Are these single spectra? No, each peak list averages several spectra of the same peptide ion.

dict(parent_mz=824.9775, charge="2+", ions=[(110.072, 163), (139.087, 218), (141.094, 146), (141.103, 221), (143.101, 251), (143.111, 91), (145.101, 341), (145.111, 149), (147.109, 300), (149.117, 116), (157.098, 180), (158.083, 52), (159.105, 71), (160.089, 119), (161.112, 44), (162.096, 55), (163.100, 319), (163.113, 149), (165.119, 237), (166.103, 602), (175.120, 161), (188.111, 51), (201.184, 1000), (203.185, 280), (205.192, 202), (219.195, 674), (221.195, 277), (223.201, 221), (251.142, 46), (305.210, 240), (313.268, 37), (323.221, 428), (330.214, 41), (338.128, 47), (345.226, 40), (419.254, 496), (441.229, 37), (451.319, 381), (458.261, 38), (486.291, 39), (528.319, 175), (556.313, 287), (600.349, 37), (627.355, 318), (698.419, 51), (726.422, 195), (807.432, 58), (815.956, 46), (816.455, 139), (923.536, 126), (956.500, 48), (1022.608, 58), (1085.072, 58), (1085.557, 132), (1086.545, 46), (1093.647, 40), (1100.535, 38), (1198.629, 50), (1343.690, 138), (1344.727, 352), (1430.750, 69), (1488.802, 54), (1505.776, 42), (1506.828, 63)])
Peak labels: 451.319: y1 +K[+304.2054]; 923.536: y5; 1022.608: y6 +V; 1093.647: y7 +A; 419.254: b1 +[+304.2054]-N; 556.313: b2 +H; 627.355: b3 +A; 726.422: b4 +V; 956.500: b6 +TE; 1085.557: b7 +E; 1198.629: b8 +I; 528.319: a2; 698.419: a4; 815.956: prec-H2O++; 816.455: prec-NH3++; 110.072: imm H; 305.210: intact tag; 1086.545: b7 M+1
Candidate: [+304.2054]-NHAVTEEIK[+304.2054] (confidence 0.99)
Modifications: an iTRAQ 8-plex tag on the N-terminus and an iTRAQ 8-plex tag on K9
Elemental formula: C58[13C]14H121N19[15N]2O22
Monoisotopic mass: 1647.9405 Da
Species: Escherichia coli
Order not fixed by the main ion series: T5-E6

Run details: Sample organism: Escherichia coli. The peptide ions were fragmented by HCD.